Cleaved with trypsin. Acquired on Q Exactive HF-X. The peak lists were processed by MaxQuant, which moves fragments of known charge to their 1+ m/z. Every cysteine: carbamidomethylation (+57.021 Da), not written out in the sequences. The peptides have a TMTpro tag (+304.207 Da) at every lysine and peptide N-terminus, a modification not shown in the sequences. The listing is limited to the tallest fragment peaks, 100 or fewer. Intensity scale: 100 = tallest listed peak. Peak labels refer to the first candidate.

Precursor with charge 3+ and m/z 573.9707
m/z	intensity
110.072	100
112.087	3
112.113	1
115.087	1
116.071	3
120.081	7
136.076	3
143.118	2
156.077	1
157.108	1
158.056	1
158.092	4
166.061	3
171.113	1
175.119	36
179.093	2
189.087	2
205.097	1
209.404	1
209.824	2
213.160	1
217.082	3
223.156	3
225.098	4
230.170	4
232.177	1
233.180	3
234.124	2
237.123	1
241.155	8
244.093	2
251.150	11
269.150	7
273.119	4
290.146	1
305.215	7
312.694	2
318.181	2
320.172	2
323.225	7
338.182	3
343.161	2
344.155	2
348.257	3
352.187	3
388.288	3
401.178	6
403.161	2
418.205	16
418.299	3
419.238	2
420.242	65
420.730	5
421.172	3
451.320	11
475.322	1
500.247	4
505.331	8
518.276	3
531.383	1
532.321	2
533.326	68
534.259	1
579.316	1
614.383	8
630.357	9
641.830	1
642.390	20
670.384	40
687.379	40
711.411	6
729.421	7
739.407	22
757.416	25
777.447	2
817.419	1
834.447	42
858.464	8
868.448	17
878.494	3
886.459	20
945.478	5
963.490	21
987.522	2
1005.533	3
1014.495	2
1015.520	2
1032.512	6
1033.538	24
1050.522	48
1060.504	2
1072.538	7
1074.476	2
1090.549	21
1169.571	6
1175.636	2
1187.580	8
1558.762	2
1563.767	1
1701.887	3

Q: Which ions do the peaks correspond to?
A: 175.119 is y1, 290.146 is y2, 418.205 is y4, 630.357 is y6, 687.379 is y7, 834.447 is y8, 963.490 is y9, 1050.522 is y10, 1187.580 is y11, 420.242 is b1, 533.326 is b2, 670.384 is b3, 757.416 is b4, 886.459 is b5, 1090.549 is b7, 157.108 is y1-18, 158.092 is y1-17, 273.119 is y2-17, 344.155 is y3-17, 401.178 is y4-17, 500.247 is y5-17, 817.419 is y8-17, 945.478 is y9-18, 1032.512 is y10-18, 1169.571 is y11-18, 641.830 is y12-18^2, 739.407 is b4-18, 868.448 is b5-18, 1015.520 is b6-18, 1072.538 is b7-18, 505.331 is a2, 642.390 is a3, 729.421 is a4, 858.464 is a5, 143.118 is internal GI-28, 171.113 is internal GI, 189.087 is internal SE-28, 205.097 is internal FG, 213.160 is internal IV, 217.082 is internal SE, 223.156 is internal LH-28, 225.098 is internal HS, 244.093 is internal GAD, 251.150 is internal LH, 318.181 is internal FGI, 320.172 is internal LHS-18, 338.182 is internal LHS, 343.161 is internal VGAD, 421.172 is internal SEFG, 110.072 is imm(H), 112.087 is imm(R-17), 120.081 is imm(F), 305.215 is intact tag

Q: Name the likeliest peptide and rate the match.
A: {"DLHSEFGIVGADR": "99%"}

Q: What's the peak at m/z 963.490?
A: What appears at m/z 963.490 is y9, namely the last 9 residues (EFGIVGADR), charge 1+.

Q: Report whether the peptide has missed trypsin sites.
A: No.